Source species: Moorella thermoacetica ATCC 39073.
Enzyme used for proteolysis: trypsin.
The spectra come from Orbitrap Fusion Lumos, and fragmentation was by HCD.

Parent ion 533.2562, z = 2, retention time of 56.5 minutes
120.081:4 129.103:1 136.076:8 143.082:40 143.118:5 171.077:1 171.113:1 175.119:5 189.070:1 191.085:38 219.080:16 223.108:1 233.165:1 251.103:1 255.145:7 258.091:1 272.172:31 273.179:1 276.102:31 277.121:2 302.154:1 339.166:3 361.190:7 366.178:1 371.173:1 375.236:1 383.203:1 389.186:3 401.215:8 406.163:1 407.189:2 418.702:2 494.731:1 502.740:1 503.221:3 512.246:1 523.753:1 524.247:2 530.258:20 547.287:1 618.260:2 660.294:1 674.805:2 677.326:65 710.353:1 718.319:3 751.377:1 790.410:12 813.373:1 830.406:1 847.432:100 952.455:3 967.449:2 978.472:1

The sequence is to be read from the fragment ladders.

Precursor: m/z 533.2562; charge: 2+; neutral mass: 1064.498 Da.

y series | from C-terminus | start H2O + H+ (19.018):
y1 175.119: +156.101 = R
y2 272.172: +97.053 = P
y3 401.215: +129.043 = E
y4 530.258: +129.043 = E
y5 677.326: +147.068 = F
y6 790.410: +113.084 = L/I
y7 847.432: +57.022 = G
y8 978.472: +131.040 = M
From: last y ion; to: whole peptide (MH+); difference: 87.03 = S

Reading from the N-terminal end, the b series starts at a proton (1.007):
b2 219.080: +218.073 = a gap (could be A + M(+15.99), or M + S, in either order)
b3 276.102: +57.022 = G
b4 389.186: +113.084 = L/I

Match: SMGLFEEPR, calculated mass 1064.496 Da. Caveat: nothing in these steps tells L from I.

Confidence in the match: 99%
Matched peaks: y7 847.432; y5 677.326; a2 191.085; y2 272.172; b3 276.102; y4 530.258; b2 219.080; y6 790.410; y3 401.215; y2-NH3 255.145; a4 361.190; internal GL-CO 143.118; y1 175.119; imm. F 120.081; y5^2 339.166; b4 389.186; parent-H2O^2 524.247; internal FE 277.121; internal MGL 302.154; internal MG 189.070; y4-H2O 512.246; internal GL 171.113; b3-H2O 258.091; y7-NH3 830.406; internal FEE 406.163; y8 978.472; y5-NH3 660.294; b4-H2O 371.173; y3-H2O 383.203